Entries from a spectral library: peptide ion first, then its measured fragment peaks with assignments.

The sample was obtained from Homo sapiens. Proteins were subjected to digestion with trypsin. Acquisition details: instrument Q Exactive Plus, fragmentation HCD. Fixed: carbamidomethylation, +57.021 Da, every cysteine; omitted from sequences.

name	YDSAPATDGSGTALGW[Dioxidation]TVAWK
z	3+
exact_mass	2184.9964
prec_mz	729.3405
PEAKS
[157.133] 4
[159.078] 5
[159.091] 28 [imm W]
[169.097] 34 [int. AP]
[171.112] 4 [int. LG]
[173.071] 8
[173.091] 6 [int. AT]
[173.128] 4 [int. TV-CO]
[175.085] 5
[183.112] 4 [int. TV-H2O]
[185.092] 16
[201.123] 14 [int. TV]
[203.102] 15
[207.112] 15
[212.102] 4
[218.091] 5
[228.097] 5
[233.091] 26
[242.149] 14 [int. ALG]
[251.102] 36 [a2]
[252.133] 7 [int. PAT-H2O]
[255.075] 5
[256.093] 12 [int. DSA-H2O]
[256.130] 4 [int. SAP]
[258.086] 5
[270.144] 22 [int. PAT]
[272.159] 5 [int. TVA]
[274.102] 4 [int. DSA]
[279.097] 100 [b2]
[286.120] 4
[313.187] 5
[331.175] 26
[333.191] 20 [y2]
[343.135] 4
[347.170] 7
[348.118] 65 [b3-H2O]
[349.184] 4
[366.129] 53 [b3]
[385.171] 32 [int. PATD]
[391.160] 20
[392.158] 4
[394.707] 7
[402.700] 4 [y6-H2O 2+]
[404.228] 20 [y3]
[409.170] 7 [a4]
[419.156] 42 [b4-H2O]
[420.224] 5
[437.164] 16 [b4]
[442.190] 5 [int. PATDG]
[447.188] 4
[456.223] 7
[503.298] 7 [y4]
[511.215] 5
[511.573] 16
[529.223] 16 [int. PATDGS]
[568.237] 5
[587.247] 15 [b6-H2O]
[604.344] 13 [y5]
[605.251] 6 [b6]
[618.319] 5
[648.809] 6
[651.268] 5
[659.301] 5
[669.283] 25
[675.324] 5
[687.300] 6
[688.289] 7 [b7-H2O]
[722.307] 5
[731.721] 8
[740.318] 19
[758.330] 8
[766.857] 19
[804.391] 28
[804.875] 15
[822.406] 6 [y6]
[853.405] 6
[857.905] 6
[860.913] 7
[861.424] 39 [y7-H2O]
[863.437] 7
[866.422] 15 [y17-H2O 2+]
[871.413] 13
[877.405] 6
[878.413] 17
[879.436] 46 [y7]
[992.518] 27 [y8]
[1064.538] 6
[1105.464] 14
[1106.454] 8
[1177.496] 6
Confidence in the match: probable, 90%